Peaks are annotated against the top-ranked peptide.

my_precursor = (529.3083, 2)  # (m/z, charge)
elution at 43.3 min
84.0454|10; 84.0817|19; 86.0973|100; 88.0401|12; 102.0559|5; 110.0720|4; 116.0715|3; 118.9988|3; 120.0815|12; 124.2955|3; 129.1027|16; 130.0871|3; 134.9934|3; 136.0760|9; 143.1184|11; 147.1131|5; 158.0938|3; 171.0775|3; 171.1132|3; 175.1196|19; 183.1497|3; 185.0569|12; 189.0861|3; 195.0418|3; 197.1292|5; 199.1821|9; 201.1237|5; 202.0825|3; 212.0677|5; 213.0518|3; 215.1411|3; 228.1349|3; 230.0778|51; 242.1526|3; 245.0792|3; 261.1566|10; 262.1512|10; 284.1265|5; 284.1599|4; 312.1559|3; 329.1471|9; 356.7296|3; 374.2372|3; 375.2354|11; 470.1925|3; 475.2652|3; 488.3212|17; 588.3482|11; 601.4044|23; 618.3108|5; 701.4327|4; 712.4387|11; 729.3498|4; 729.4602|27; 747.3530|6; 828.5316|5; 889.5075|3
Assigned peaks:
175.1196 y1 +R
262.1512 y2 +S
375.2354 y3 +I
488.3212 y4 +L
601.4044 y5 +L
729.4602 y6 +Q
828.5316 y7 +V
230.0778 b2 +DN
329.1471 b3 +V
158.0938 y1-NH3
712.4387 y6-NH3
212.0677 b2-H2O
213.0518 b2-NH3
88.0401 a1
202.0825 a2
201.1237 int. IS
228.1349 int. VQ
242.1526 int. QL
84.0454 immonium Q-NH3
86.0973 immonium L/I
Plausible peptides:
  DNVQLLISR, confident
Modifications: none; Formula: C45H80N14O15; Calculated monoisotopic mass: 1056.5928 Da; Intensity explained: 61%; Bond coverage: 7 of 8; Residues the ladder does not order: D1-N2

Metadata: Organism: Dictyostelium discoideum. Digestion enzyme: trypsin. Acquisition details: instrument Q Exactive, fragmentation HCD.